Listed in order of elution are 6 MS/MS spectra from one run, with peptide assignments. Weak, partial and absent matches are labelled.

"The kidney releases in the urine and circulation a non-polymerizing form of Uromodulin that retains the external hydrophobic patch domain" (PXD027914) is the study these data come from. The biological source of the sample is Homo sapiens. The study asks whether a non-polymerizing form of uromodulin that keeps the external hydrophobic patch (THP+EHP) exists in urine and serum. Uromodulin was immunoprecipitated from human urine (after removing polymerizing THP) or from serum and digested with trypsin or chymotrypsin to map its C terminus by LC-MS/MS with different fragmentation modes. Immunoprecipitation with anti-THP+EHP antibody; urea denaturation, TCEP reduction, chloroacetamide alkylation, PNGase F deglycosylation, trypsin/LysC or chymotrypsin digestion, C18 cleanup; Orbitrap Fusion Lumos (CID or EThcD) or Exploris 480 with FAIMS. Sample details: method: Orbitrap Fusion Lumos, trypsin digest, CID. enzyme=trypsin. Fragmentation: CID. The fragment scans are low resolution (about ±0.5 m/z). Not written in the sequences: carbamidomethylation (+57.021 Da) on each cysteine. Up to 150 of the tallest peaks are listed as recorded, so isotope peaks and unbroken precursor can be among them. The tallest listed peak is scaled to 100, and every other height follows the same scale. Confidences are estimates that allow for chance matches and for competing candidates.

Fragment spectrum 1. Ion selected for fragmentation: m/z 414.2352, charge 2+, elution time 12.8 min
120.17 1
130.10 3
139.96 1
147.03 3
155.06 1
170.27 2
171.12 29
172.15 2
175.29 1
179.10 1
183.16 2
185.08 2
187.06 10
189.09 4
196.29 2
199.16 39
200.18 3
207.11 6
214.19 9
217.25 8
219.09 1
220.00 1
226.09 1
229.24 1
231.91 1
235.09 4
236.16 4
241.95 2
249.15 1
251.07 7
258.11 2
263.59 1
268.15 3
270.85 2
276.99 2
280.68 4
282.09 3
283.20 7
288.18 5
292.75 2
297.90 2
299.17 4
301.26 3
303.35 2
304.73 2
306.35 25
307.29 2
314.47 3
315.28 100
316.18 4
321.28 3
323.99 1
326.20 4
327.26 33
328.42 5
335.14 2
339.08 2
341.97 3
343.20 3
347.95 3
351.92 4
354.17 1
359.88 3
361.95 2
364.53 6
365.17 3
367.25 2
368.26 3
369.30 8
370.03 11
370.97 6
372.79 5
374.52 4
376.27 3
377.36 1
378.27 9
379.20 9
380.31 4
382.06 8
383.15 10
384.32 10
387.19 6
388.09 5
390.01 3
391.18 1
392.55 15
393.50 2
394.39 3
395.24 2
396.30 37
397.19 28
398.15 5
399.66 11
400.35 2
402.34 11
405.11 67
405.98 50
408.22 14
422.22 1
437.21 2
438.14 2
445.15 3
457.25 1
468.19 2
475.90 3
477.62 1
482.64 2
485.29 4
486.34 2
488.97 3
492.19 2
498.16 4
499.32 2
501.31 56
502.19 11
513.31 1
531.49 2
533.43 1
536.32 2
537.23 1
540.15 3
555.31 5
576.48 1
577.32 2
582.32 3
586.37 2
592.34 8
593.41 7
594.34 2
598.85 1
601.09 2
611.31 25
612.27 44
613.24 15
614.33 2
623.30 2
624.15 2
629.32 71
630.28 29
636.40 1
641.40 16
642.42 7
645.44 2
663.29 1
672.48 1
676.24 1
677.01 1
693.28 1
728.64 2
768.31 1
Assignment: VVQGKEPA
Match confidence: firm, 99%
Close rivals: none close
Assigned peaks: 187.06 y2+, 501.31 y5+, 629.32 y6+, 315.28 y6++, 199.16 b2+, 327.26 b3+, 384.32 b4+, 641.40 b6+, 611.31 y6-H2O+, 306.35 y6-H2O++, 367.25 b4-NH3+, 171.12 a2+, 405.11 prec-H2O++, 502.19 y5+ 13C, 630.28 y6+ 13C, 642.42 b6+ 13C

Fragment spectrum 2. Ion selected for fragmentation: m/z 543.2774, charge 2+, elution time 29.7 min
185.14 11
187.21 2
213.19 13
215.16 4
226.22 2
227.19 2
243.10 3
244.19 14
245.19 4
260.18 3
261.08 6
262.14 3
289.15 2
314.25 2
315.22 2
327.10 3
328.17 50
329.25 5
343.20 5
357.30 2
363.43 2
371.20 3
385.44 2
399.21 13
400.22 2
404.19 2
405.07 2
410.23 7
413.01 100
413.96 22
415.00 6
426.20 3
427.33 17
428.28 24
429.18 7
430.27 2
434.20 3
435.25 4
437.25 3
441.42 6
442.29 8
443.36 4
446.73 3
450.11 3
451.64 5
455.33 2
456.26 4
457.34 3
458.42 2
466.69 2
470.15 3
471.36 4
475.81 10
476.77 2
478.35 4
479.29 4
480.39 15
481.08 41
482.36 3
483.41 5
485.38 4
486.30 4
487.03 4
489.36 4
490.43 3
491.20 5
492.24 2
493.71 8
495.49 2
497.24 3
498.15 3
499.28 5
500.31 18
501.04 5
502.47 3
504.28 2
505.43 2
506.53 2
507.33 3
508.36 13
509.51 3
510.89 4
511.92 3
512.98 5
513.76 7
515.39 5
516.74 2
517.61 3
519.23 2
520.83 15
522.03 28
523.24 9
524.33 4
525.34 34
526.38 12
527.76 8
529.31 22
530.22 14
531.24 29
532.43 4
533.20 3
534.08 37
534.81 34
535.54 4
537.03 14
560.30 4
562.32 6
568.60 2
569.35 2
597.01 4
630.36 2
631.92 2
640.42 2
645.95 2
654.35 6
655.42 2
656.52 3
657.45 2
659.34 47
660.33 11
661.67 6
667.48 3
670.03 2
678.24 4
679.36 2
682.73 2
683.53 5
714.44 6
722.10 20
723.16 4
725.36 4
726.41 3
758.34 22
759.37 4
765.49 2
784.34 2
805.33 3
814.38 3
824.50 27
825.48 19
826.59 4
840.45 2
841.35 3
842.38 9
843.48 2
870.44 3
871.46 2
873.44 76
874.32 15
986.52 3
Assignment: VLDVN(deam)DNAPK
Match confidence: good, 90%
Close rivals: VLDVNDN(deam)APK (speculative, 10%)
Same sequence; the site is what is uncertain.
Assigned peaks for the first candidate: 244.19 y2+, 315.22 y3+, 659.34 y6+, 758.34 y7+, 873.44 y8+, 986.52 y9+, 493.71 y9++, 213.19 b2+, 328.17 b3+, 427.33 b4+, 842.38 b8+, 226.22 y2-H2O+, 824.50 b8-H2O+, 185.14 a2+, 399.21 a4+, 534.08 prec-H2O++, 660.33 y6+ 13C, 759.37 y7+ 13C, 843.48 b8+ 13C, 874.32 y8+ 13C

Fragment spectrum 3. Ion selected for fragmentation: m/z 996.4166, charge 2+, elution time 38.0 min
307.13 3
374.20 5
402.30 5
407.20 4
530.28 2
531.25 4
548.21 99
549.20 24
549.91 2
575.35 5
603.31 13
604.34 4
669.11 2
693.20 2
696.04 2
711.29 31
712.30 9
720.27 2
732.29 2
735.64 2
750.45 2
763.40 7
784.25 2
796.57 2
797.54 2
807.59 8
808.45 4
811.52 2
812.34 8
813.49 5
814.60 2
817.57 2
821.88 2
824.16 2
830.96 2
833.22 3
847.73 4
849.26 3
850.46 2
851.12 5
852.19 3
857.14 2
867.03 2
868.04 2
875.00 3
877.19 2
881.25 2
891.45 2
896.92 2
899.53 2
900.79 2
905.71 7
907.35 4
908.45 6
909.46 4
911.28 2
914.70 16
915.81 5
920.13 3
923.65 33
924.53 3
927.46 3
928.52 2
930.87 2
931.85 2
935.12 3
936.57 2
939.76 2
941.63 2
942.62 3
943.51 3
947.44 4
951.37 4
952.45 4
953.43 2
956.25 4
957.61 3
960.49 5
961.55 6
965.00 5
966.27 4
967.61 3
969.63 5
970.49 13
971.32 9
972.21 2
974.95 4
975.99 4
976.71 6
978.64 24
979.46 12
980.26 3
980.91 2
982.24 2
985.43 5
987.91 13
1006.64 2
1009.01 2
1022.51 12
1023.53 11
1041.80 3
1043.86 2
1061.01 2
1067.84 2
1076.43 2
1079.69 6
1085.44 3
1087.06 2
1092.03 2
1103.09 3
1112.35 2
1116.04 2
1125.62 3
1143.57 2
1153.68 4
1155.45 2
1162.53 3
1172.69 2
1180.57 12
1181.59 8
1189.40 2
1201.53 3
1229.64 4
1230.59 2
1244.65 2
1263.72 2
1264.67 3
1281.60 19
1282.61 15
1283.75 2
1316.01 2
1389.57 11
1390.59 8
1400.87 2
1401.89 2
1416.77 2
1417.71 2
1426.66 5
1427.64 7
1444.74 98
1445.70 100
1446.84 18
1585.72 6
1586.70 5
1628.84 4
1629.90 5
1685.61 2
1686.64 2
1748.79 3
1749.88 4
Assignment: SRYPVCGSDGTTYPSGCQ
Match confidence: firm, 99%
Close rivals: none close
Assigned peaks: 307.13 y2+, 548.21 y5+, 711.29 y6+, 812.34 y7+, 970.49 y9+, 1085.44 y10+, 1389.57 y13+, 1585.72 y15+, 1748.79 y16+, 407.20 b3+, 603.31 b5+, 763.40 b6+, 1022.51 b9+, 1180.57 b11+, 1281.60 b12+, 1444.74 b13+, 1628.84 b15+, 923.65 b17++, 531.25 y5-NH3+, 952.45 y9-H2O+, 1162.53 b11-H2O+, 1264.67 b12-NH3+, 1426.66 b13-H2O+, 1427.64 b13-NH3+, 575.35 a5+, 549.20 y5+ 13C, 604.34 b5+ 13C, 712.30 y6+ 13C, 813.49 y7+ 13C, 971.32 y9+ 13C, 1181.59 b11+ 13C, 1282.61 b12+ 13C, 1390.59 y13+ 13C, 1445.70 b13+ 13C, 1586.70 y15+ 13C, 1629.90 b15+ 13C

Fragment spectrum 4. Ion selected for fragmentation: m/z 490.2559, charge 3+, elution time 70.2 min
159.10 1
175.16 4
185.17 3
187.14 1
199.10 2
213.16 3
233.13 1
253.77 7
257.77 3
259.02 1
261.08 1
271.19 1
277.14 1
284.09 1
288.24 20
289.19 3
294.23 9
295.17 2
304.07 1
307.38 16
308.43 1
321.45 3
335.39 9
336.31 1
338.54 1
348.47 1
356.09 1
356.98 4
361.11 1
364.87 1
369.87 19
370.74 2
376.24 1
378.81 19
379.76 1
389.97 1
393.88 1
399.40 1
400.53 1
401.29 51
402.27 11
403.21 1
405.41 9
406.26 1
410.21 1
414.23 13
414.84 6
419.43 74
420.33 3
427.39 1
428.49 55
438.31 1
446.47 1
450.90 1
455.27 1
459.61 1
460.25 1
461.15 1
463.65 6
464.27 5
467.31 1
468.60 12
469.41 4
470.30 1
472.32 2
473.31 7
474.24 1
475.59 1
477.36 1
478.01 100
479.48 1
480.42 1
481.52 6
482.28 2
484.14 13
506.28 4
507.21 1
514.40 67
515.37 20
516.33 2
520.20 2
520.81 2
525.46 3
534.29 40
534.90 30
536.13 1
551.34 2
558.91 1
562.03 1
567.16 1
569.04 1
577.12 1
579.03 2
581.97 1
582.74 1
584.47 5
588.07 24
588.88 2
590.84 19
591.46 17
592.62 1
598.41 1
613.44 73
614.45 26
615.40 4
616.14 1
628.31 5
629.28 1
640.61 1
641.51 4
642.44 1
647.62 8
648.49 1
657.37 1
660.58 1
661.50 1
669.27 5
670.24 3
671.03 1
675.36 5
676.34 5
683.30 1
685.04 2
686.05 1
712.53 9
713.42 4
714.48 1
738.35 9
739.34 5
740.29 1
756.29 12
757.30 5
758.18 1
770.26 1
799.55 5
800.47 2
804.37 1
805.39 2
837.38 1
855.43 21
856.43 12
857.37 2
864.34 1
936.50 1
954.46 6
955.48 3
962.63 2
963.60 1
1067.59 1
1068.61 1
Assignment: no confident match

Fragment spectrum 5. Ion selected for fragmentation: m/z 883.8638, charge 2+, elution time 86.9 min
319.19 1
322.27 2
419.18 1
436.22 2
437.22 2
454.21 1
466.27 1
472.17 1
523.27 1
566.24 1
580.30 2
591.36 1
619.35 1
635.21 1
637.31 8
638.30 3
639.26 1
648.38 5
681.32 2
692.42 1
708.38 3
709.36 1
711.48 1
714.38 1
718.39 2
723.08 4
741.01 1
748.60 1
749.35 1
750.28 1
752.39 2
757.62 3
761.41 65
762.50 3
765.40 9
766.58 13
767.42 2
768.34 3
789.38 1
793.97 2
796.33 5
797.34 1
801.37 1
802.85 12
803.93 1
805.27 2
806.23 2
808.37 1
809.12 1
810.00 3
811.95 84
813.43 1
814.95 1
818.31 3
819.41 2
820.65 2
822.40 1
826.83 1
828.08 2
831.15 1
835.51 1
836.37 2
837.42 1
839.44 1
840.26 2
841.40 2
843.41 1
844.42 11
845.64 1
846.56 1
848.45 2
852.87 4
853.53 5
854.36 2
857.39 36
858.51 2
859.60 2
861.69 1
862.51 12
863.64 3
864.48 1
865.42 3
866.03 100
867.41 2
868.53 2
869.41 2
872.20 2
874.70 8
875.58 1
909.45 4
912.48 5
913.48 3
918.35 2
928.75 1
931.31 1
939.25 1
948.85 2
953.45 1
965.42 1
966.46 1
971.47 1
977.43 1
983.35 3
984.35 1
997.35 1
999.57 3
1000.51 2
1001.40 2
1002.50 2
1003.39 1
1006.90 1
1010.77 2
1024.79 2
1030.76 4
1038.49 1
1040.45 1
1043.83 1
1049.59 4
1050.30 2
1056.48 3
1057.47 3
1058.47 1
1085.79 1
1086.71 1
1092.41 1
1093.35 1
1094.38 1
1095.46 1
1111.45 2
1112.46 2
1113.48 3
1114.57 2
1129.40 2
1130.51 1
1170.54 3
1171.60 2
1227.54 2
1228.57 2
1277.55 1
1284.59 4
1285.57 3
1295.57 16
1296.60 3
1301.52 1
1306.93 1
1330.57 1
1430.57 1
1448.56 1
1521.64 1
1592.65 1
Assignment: FSSCGGGGGSFGAGGGFGSR selected as M+1
Match confidence: speculative, 30%
Close rivals: something unlisted (fair, 70%)
Assigned peaks: 580.30 y6+, 637.31 y7+, 708.38 y8+, 765.40 y9+, 912.48 y10+, 999.57 y11+, 1056.48 y12+, 1113.48 y13+, 1170.54 y14+, 1227.54 y15+, 1284.59 y16+, 766.58 y18++, 810.00 y19++, 1001.40 b11+, 983.35 b11-H2O+, 1111.45 b13-H2O+, 874.70 prec-H2O++, 638.30 y7+ 13C, 709.36 y8+ 13C, 913.48 y10+ 13C, 984.35 b11-H2O+ 13C, 1000.51 y11+ 13C, 1112.46 b13-H2O+ 13C, 1114.57 y13+ 13C, 1171.60 y14+ 13C, 1228.57 y15+ 13C, 1285.57 y16+ 13C

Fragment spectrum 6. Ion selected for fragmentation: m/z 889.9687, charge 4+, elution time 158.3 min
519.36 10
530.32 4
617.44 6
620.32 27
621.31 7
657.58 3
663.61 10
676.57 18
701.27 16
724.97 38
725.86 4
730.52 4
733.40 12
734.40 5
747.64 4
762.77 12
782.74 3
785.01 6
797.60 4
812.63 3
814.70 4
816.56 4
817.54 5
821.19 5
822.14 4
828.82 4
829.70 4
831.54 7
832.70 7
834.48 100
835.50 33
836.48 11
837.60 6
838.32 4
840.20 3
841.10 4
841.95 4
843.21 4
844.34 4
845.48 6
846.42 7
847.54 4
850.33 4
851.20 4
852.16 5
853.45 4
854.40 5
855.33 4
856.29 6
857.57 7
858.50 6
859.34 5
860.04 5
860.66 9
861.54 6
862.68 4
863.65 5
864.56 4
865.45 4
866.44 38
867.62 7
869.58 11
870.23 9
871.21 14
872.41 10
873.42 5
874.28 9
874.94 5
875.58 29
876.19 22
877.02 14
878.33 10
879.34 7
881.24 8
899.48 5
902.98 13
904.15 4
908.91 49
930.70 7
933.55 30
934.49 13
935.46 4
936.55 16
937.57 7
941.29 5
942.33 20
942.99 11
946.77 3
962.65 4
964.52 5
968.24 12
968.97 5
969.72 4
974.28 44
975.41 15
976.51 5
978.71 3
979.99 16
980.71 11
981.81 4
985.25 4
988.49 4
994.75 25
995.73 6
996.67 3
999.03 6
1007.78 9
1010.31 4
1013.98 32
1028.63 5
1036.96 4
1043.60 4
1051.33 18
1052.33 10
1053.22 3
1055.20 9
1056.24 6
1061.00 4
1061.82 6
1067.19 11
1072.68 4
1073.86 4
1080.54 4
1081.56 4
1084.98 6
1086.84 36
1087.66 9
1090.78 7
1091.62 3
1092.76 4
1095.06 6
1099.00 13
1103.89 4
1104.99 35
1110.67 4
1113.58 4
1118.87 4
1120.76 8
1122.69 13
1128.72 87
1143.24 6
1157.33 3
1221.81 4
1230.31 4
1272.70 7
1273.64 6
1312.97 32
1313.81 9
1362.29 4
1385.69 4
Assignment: SGNTFRPEVHLLPPPSEELALN(-nh3)ELVTLTCLAR
Match confidence: fair, 70%
Close rivals: something unlisted (speculative, 30%)
Assigned peaks: 519.36 y4+, 620.32 y5+, 733.40 y6+, 834.48 y7+, 933.55 y8+, 1272.70 y11+, 1385.69 y12+, 1055.20 y19++, 988.49 b9+, 676.57 b12++, 994.75 b18++, 1051.33 b19++, 701.27 b19+++, 1086.84 b20++, 762.77 b21+++, 1312.97 b24++, 875.58 b24+++, 908.91 b25+++, 942.33 b26+++, 979.99 b27+++, 1013.98 b28+++, 1104.99 b30+++, 1128.72 b31+++, 663.61 b18+++ or b6+, 724.97 b13++ or b20+++, 621.31 y5+ 13C, 734.40 y6+ 13C, 835.50 y7+ 13C, 934.49 y8+ 13C, 1273.64 y11+ 13C